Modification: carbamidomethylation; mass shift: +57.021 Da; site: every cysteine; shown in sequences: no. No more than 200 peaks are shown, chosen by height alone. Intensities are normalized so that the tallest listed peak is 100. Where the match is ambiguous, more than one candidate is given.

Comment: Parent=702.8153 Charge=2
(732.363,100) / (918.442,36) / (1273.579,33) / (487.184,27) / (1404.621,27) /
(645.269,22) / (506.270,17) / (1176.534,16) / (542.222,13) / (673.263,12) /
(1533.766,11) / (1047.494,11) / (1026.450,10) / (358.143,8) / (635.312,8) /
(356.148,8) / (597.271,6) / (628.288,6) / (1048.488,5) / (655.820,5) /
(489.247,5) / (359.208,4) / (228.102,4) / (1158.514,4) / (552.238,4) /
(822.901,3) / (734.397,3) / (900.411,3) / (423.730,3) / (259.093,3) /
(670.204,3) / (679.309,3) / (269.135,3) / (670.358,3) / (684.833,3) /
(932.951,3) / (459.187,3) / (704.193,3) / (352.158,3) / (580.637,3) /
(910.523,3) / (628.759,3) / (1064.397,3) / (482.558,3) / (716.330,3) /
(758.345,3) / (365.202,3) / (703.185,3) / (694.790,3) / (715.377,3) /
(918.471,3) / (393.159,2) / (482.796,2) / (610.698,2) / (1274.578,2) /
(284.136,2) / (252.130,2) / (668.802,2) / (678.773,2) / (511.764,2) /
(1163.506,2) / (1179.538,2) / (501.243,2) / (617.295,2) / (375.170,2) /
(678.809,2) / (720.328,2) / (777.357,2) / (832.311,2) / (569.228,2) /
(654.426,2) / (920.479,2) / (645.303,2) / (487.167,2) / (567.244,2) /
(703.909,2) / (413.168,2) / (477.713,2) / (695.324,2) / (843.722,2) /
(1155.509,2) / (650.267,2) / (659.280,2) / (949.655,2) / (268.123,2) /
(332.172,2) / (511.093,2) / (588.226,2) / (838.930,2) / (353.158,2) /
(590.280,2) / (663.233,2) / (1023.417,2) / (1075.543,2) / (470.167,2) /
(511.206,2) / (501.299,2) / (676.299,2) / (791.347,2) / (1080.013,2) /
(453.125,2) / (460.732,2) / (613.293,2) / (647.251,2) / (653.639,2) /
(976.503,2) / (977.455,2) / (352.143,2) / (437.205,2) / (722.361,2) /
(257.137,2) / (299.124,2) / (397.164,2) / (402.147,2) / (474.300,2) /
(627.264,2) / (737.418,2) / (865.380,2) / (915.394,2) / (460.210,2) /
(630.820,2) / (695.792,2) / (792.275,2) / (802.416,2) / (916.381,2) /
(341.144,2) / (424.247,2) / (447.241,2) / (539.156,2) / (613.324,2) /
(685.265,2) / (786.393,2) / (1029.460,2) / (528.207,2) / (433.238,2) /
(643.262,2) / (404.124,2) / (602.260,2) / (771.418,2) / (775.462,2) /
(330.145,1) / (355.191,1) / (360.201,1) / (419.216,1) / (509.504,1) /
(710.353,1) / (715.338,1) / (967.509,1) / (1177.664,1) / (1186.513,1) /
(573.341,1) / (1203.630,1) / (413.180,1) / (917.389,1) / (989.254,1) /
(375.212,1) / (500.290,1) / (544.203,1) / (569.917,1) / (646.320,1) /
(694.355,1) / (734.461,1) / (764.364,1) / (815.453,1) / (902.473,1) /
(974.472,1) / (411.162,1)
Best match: MPEEWPEFPSR, secure
Chemical formula: C64H89N15O19S
Precursor error: -1.4 ppm
Matched intensity: 53%
Bond coverage: 7 of 10
Observed mass: 1403.616 Da
Explained peaks:
m/z 259.09: internal EE
m/z 284.14: internal WP
m/z 330.15: a3
m/z 358.14: b3
m/z 413.18: internal EWP
m/z 459.19: a4
m/z 487.18: b4
m/z 489.25: y4-NH3
m/z 506.27: y4
m/z 542.22: internal PEEW
m/z 617.30: y5-H2O
m/z 628.29: y10-H2O(2+)
m/z 635.31: y5
m/z 645.27: a5
m/z 673.26: b5
m/z 715.34: y6-NH3
m/z 732.36: y6
m/z 918.44: y7
m/z 1047.49: y8
m/z 1048.49: y8 M+1
m/z 1158.51: y9-H2O
m/z 1176.53: y9
m/z 1273.58: y10
m/z 1274.58: y10 M+1
m/z 1404.62: p

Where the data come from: The protein sample was treated with trypsin for digestion. The spectra were recorded on timsTOF Pro.